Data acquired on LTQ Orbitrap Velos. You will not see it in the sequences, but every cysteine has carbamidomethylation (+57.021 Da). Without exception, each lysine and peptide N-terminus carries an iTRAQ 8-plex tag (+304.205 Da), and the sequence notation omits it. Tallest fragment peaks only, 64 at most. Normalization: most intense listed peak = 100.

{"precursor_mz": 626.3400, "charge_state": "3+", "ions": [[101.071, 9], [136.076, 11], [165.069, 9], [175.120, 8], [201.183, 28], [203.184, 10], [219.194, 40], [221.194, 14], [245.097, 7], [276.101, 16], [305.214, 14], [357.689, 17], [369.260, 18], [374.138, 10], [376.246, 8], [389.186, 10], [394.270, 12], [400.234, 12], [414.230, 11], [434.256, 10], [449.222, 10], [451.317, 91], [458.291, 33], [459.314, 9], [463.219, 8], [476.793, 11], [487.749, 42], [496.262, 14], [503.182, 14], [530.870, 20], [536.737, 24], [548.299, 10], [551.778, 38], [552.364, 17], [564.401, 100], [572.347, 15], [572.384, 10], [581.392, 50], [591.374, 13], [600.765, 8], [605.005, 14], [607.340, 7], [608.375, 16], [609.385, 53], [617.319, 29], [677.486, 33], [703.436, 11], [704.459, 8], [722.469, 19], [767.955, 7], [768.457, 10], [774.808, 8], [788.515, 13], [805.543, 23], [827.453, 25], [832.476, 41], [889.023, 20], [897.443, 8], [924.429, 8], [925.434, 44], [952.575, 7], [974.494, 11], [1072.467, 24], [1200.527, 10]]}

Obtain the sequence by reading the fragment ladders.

The neutral mass of the precursor (m/z 626.3400, 3+) is 1875.998 Da.

y series (read from the C-terminus; start 19.018, water plus a proton):
y1 451.317: +432.299 = K(+304.21)
y2 564.401: +113.084 = L/I
y3 677.486: +113.085 = L/I
y4 805.543: +128.057 = Q
y5 952.575: +147.032 = M(+15.99)
From: last y ion; to: whole peptide (MH+); difference: 924.43 = a gap of unknown composition

b ions in order from the N-terminus, measured from a proton (1.007):
b1 434.256: +433.249 = E with the terminal +304.21
b2 548.299: +114.043 = N
b ion 925.434: +377.135 = a gap of unknown composition
b ion 1072.467: +147.033 = M(+15.99)
b ion 1200.527: +128.060 = Q
The gap from the last b ion to the whole peptide (MH+, less water) is 658.47, which corresponds to a gap of unknown composition

These singly charged ions give only part of the sequence: EN(377.135 Da)M[Oxidation]QLLK. Read L as L or I.

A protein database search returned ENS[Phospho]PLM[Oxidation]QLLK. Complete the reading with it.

Gap 377.135 -> S[Phospho]PL (377.135)
The whole peptide comes to 1875.999 Da, against 1875.998 measured.

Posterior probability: 99%
Identified fragments: {"101.071": "Q immonium", "305.214": "whole tag", "389.186": "internal LM[Oxidation]Q", "434.256": "b1", "451.317": "y1", "476.793": "y5^2", "548.299": "b2", "564.401": "y2", "605.005": "p-CH4SO^3", "617.319": "b3-H3PO4", "677.486": "y3", "788.515": "y4-NH3", "805.543": "y4", "827.453": "b5-H3PO4", "897.443": "a5", "925.434": "b5", "952.575": "y5", "974.494": "b6-H3PO4", "1072.467": "b6", "1200.527": "b7"}